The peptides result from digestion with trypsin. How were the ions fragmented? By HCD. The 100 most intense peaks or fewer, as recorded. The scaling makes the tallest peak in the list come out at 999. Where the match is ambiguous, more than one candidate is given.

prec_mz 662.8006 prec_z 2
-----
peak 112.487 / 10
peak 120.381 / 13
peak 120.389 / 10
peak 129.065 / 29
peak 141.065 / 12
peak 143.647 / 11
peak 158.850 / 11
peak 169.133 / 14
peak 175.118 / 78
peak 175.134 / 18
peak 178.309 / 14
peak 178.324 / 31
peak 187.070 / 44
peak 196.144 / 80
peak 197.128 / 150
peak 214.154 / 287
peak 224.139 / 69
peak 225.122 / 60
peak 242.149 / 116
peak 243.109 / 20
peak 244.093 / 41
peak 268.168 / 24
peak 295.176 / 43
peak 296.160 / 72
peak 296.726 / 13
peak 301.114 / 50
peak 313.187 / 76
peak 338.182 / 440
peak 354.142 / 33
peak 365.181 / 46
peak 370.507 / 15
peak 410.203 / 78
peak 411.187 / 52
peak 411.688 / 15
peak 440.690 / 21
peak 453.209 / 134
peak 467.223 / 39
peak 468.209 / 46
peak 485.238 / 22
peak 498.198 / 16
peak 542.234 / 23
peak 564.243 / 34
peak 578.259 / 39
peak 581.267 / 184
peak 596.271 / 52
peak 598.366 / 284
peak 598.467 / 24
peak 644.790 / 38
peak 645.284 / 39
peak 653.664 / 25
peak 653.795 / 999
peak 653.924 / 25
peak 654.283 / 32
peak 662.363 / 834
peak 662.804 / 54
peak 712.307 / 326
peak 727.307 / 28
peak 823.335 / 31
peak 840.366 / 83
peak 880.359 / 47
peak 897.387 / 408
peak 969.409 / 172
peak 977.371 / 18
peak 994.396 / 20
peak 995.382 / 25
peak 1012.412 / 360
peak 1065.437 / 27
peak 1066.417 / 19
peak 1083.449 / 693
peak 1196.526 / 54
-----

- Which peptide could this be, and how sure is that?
  QLADGQMQDYR [0.99]

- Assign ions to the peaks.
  [(653.795, "precursor-H2O 2+"), (1083.449, "y9"), (338.182, "y2"), (897.387, "y7"), (1012.412, "y8"), (712.307, "y5"), (214.154, "a2"), (581.267, "y4"), (969.409, "b9-H2O"), (453.209, "y3"), (242.149, "b2"), (840.366, "y6"), (175.118, "y1"), (410.203, "b4-H2O"), (313.187, "b3"), (296.160, "b3-NH3"), (224.139, "b2-H2O"), (225.122, "b2-NH3"), (662.804, "precursor 2+"), (1196.526, "y10"), (596.271, "b6-NH3"), (411.187, "b4-NH3"), (301.114, "internal-DGQ"), (880.359, "y7-NH3"), (468.209, "b5-NH3"), (187.070, "internal-AD"), (295.176, "b3-H2O"), (244.093, "internal-QD"), (467.223, "b5-H2O"), (564.243, "y4-NH3"), (654.283, "precursor-NH3 2+"), (823.335, "y6-NH3"), (727.307, "b7-NH3"), (1065.437, "y9-H2O"), (995.382, "y8-NH3"), (542.234, "y9 2+"), (485.238, "b5"), (994.396, "y8-H2O"), (1066.417, "y9-NH3"), (498.198, "y8-NH3 2+")]